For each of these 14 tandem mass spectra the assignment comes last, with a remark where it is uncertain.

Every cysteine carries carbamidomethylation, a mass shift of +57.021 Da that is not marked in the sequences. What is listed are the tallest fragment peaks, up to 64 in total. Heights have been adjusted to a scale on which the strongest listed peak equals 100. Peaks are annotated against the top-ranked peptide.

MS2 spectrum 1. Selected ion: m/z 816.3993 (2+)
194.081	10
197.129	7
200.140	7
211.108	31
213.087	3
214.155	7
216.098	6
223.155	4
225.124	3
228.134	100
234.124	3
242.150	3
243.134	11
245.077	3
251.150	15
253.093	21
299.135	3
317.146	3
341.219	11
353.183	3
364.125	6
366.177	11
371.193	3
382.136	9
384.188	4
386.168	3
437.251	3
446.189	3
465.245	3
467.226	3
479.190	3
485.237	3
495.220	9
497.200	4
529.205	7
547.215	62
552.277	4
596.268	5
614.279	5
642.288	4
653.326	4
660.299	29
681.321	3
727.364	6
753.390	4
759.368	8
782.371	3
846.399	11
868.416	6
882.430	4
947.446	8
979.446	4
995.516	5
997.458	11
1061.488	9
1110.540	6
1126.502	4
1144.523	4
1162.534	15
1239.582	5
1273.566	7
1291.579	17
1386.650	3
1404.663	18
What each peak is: y4 at 547.215 | y5 at 660.299 | y6 at 759.368 | y7 at 846.399 | y8 at 947.446 | y9 at 1061.488 | y10 at 1162.534 | y11 at 1291.579 | y12 at 1404.663 | b2 at 228.134 | b3 at 341.219 | y4-H2O at 529.205 | y5-H2O at 642.288 | y10-H2O at 1144.523 | y11-H2O at 1273.566 | y12-H2O at 1386.650 | b2-NH3 at 211.108 | a2 at 200.140 | int QI-CO at 214.155 | int TN at 216.098 | int LH-CO at 223.155 | int IE-H2O at 225.124 | int QI at 242.150 | int IE at 243.134 | int DE at 245.077 | int LH at 251.150 | int HD at 253.093 | int TNT-H2O at 299.135 | int TNT at 317.146 | int QIE-H2O at 353.183 | int HDE-H2O at 364.125 | int LHD at 366.177 | int QIE at 371.193 | int HDE at 382.136 | int SVLH at 437.251 | int ETNT at 446.189 | int VLHD at 465.245 | int LHDE at 495.220
Assignment: VQIETNTSVLHDEF [almost certain, 99%]

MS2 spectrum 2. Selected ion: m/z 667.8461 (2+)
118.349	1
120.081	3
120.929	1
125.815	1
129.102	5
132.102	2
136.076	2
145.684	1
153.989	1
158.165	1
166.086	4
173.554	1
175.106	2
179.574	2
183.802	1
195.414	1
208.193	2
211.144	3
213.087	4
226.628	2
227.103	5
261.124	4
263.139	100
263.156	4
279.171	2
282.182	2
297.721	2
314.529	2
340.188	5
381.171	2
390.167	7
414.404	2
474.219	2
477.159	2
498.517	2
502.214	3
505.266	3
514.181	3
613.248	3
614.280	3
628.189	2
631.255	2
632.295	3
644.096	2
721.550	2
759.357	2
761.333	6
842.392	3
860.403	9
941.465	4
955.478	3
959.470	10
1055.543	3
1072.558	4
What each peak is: y1 at 166.086 | y2 at 263.139 | b4 at 474.219 | b6 at 632.295 | b7 at 761.333 | b7(2+) at 381.171 | b8 at 860.403 | b9 at 959.470 | b10 at 1072.558 | b6-H2O at 614.280 | b8-H2O at 842.392 | b9-H2O at 941.465 | int IP at 211.144 | F immonium at 120.081
Assignment: TKEDGTEVVIPF [almost certain, 98%]

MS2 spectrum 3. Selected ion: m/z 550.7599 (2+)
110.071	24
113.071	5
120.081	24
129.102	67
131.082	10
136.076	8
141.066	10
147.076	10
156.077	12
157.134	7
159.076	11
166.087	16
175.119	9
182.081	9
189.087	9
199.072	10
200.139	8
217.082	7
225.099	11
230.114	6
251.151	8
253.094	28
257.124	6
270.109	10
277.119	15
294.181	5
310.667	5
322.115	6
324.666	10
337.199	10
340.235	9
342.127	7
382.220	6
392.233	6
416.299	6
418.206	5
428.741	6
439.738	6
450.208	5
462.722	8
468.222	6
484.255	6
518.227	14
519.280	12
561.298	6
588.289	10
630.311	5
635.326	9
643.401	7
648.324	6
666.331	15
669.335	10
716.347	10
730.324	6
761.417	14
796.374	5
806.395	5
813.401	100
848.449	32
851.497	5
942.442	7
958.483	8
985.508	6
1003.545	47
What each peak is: no assignments
Assignment: unknown

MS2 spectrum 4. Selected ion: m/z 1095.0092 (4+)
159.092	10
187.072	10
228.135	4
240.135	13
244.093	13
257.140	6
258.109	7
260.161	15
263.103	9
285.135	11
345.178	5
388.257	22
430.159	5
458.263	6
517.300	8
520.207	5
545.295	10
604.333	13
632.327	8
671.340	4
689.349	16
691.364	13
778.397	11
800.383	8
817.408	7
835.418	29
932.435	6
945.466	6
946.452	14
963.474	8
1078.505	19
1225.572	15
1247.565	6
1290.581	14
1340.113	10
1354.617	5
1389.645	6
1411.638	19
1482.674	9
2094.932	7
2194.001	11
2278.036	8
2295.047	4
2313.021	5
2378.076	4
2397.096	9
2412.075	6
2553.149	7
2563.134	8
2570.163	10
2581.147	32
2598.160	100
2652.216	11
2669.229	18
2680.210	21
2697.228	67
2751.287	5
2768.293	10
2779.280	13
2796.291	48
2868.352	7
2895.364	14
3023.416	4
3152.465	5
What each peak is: no assignments
Assignment: no confident match

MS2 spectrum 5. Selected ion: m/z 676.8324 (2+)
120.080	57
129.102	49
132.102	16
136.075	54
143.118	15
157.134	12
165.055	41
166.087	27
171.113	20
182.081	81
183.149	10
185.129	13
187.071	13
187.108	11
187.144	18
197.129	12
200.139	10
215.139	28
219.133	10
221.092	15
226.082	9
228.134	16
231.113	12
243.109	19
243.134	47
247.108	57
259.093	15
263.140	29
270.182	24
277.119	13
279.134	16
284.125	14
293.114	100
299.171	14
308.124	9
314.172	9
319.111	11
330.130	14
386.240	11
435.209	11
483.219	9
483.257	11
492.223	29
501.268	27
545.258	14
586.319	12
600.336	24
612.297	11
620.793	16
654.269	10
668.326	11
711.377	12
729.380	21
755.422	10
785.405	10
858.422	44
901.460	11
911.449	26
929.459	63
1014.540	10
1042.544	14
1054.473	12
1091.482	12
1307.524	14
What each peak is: y1 at 182.081 | b4 at 386.240 | b5 at 501.268 | b6 at 600.336 | b7 at 729.380 | b8 at 858.422 | b9 at 929.459 | b10 at 1042.544 | y2-H2O at 293.114 | b5-H2O at 483.257 | b9-H2O at 911.449 | a9 at 901.460 | precursor-NH3(2+) at 668.326 | int EAL at 314.172 | int EEA at 330.130 | Y immonium at 136.075
Assignment: GSKLDVEEALEY [almost certain, 99%]

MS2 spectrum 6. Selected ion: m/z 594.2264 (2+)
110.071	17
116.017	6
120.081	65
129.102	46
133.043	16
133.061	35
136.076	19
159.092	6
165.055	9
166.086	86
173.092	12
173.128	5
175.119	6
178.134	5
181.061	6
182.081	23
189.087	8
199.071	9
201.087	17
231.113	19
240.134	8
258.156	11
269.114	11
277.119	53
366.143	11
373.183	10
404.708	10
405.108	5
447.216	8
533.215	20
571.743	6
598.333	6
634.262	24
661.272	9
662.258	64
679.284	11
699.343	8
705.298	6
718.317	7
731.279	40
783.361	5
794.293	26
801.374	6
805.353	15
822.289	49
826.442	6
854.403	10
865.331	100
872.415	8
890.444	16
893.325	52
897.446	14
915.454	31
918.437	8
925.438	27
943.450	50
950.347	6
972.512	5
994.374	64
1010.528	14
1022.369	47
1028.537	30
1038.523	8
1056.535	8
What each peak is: y1 at 166.086 | b2 at 258.156 | b3 at 373.183 | b4 at 533.215 | b5 at 662.258 | b6 at 822.289 | b7 at 893.325 | b8 at 1022.369 | y2-H2O at 277.119 | a5 at 634.262 | a6 at 794.293 | a7 at 865.331 | a8 at 994.374 | int DCE at 405.108 | F immonium at 120.081 | C(cam) immonium at 133.043
Assignment: TRDCECAEF [almost certain, 98%]

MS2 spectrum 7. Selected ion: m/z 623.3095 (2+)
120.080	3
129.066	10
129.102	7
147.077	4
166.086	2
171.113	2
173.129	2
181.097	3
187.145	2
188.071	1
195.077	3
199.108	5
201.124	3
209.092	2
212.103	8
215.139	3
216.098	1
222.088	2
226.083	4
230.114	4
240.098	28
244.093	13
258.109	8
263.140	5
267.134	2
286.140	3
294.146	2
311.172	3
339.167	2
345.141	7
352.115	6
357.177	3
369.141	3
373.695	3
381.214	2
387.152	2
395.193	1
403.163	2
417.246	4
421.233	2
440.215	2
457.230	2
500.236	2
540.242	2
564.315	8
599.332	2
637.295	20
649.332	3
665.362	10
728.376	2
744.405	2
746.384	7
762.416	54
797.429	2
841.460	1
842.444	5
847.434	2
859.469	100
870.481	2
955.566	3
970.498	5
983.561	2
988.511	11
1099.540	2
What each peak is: y3 at 417.246 | y4 at 564.315 | y5 at 665.362 | y6 at 762.416 | y7 at 859.469 | y8 at 988.511 | b2 at 258.109 | b3 at 387.152 | y6-H2O at 744.405 | y7-H2O at 841.460 | y7-NH3 at 842.444 | y7-H2O(2+) at 421.233 | y8-H2O at 970.498 | y9-NH3 at 1099.540 | b2-H2O at 240.098 | b3-H2O at 369.141 | a2 at 230.114 | int PT-CO at 171.113 | int PT-H2O at 181.097 | int PT at 199.108 | int PPTFR at 599.332 | int PPTFRE at 728.376 | F immonium at 120.080
Assignment: EQEPPTFREL [almost certain, 99%]

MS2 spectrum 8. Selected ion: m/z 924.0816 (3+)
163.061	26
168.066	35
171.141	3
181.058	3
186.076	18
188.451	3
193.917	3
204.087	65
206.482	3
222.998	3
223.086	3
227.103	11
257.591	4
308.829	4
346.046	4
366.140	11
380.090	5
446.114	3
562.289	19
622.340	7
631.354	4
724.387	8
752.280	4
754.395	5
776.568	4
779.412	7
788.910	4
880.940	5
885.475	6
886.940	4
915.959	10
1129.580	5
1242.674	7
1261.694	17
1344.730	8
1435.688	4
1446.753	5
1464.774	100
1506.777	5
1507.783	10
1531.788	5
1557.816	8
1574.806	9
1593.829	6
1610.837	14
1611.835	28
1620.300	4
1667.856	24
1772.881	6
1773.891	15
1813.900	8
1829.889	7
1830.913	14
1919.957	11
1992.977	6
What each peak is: no assignments
Assignment: unknown

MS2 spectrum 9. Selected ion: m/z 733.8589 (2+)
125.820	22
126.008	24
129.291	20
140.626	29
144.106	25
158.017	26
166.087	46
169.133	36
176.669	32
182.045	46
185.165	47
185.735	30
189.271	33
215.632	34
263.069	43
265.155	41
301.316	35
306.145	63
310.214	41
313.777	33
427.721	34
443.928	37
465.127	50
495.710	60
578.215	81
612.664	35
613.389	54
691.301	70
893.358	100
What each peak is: y1 at 166.087 | y2 at 265.155 | b2 at 263.069 | b4 at 465.127 | b5 at 578.215 | b6 at 691.301 | b8 at 893.358 | int PVL at 310.214
Assignment: DM[Oxidation]SDLLSDPVLVF [almost certain, 99%]

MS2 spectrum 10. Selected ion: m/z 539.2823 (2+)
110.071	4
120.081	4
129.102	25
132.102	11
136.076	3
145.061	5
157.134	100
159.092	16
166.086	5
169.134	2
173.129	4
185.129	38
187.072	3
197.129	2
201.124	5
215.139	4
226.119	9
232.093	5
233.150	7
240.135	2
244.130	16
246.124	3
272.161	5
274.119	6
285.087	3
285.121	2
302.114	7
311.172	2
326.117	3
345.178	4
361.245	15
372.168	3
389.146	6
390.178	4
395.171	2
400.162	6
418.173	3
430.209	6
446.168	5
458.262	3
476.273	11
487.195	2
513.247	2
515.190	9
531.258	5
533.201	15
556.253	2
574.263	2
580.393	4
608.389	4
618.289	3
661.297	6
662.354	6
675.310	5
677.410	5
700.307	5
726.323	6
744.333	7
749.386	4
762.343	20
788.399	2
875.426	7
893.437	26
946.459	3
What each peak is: y1 at 132.102 | y2 at 233.150 | y3 at 361.245 | y4 at 476.273 | y5 at 662.354 | y6 at 749.386 | y8 at 893.437 | b2 at 185.129 | b3 at 272.161 | b9 at 946.459 | y2-H2O at 215.139 | y4-H2O at 458.262 | y7-H2O at 788.399 | y8-H2O at 875.426 | b4-H2O at 311.172 | a2 at 157.134 | int SG at 145.061 | int LS-CO at 173.129 | int LS at 201.124 | int SGS at 232.093 | int DK at 244.130 | int SW-CO at 246.124 | int SW at 274.119 | int WD at 302.114 | int DKT at 345.178 | int SWD at 389.146 | int SGSW at 418.173 | int WDK at 430.209 | int GSWD at 446.168 | int WDKT at 531.258 | W immonium at 159.092
Assignment: ALSGSWDKTL [almost certain, 99%]

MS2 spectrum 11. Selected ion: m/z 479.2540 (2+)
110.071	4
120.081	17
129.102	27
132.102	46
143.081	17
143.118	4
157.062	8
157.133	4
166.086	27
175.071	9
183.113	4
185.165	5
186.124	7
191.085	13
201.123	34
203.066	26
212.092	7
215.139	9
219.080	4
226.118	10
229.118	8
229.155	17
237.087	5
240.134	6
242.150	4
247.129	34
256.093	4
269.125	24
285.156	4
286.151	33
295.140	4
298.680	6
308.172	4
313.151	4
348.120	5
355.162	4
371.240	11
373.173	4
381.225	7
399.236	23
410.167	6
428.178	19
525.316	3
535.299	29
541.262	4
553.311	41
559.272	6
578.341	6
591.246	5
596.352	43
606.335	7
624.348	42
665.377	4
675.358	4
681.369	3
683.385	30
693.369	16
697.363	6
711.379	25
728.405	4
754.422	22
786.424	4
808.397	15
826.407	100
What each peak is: no assignments
Assignment: no reliable match

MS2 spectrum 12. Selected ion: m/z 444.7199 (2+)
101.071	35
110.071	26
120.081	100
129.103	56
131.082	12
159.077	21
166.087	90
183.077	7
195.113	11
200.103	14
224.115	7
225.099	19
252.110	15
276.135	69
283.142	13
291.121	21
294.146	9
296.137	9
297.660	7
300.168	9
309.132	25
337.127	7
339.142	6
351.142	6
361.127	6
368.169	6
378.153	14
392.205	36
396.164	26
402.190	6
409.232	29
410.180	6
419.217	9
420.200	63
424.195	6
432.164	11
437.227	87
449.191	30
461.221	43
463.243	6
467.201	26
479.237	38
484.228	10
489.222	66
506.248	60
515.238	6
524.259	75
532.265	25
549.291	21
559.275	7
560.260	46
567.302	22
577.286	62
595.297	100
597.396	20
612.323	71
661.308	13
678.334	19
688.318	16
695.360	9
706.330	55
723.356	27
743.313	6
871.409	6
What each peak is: y1 at 166.087 | y2 at 294.146 | b3 at 300.168 | b4 at 437.227 | b5 at 524.259 | b6 at 595.297 | b7 at 723.356 | y2-H2O at 276.135 | y7-NH3 at 743.313 | b3-NH3 at 283.142 | b4-H2O at 419.217 | b4-NH3 at 420.200 | b5-H2O at 506.248 | b6-H2O at 577.286 | b7-NH3 at 706.330 | a4 at 409.232 | a6 at 567.302 | a7 at 695.360 | int SA-CO at 131.082 | int SA at 159.077 | int AQ at 200.103 | int NH-CO at 224.115 | int HS at 225.099 | int NH at 252.110 | int HSA at 296.137 | int GNH at 309.132 | int NHS at 339.142 | int GNHS at 396.164 | int NHSA at 410.180 | int HSAQ at 424.195 | Q immonium at 101.071 | H immonium at 110.071 | F immonium at 120.081
Assignment: KGNHSAQF [highly likely, 95%]

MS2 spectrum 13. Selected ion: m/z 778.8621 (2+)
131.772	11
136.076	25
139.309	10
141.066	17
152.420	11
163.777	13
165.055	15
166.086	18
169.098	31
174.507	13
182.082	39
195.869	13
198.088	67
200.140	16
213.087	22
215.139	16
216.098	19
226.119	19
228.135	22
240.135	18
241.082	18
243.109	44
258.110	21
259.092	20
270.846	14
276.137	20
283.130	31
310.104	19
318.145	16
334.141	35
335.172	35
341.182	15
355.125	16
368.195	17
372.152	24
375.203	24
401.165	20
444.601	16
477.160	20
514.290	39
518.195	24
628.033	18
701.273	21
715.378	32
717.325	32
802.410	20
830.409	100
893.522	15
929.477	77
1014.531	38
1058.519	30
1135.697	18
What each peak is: y1 at 182.082 | y2 at 283.130 | b2 at 200.140 | b6 at 717.325 | b7 at 830.409 | b8 at 929.477 | b9 at 1058.519 | a7 at 802.410 | int LCDE at 518.195 | Y immonium at 136.076
Assignment: KALCDEIVEESTY [almost certain, 99%]

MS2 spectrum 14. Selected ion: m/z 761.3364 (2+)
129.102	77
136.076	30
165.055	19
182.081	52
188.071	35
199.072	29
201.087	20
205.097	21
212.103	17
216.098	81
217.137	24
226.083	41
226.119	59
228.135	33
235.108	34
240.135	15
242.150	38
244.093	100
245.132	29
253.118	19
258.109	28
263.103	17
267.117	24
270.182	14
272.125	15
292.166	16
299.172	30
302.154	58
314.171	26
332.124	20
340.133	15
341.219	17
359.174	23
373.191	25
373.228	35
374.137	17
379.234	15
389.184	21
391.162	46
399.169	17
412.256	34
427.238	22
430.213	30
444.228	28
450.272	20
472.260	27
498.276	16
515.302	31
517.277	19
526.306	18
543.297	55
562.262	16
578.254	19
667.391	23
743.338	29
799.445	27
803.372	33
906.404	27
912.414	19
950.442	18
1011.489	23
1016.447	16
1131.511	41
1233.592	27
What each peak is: y1 at 182.081 | y6 at 743.338 | y7 at 906.404 | y9 at 1131.511 | b2 at 244.093 | b3 at 391.162 | y8-H2O at 1016.447 | b2-H2O at 226.083 | b3-NH3 at 374.137 | a2 at 216.098 | int FPQ at 373.191 | int PQY at 389.184 | int PQYK at 517.277 | Y immonium at 136.076
Assignment: NEFPQYKGNDFY [highly likely, 90%]

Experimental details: Sampled organism(s): Caenorhabditis elegans. The sample was digested using chymotrypsin.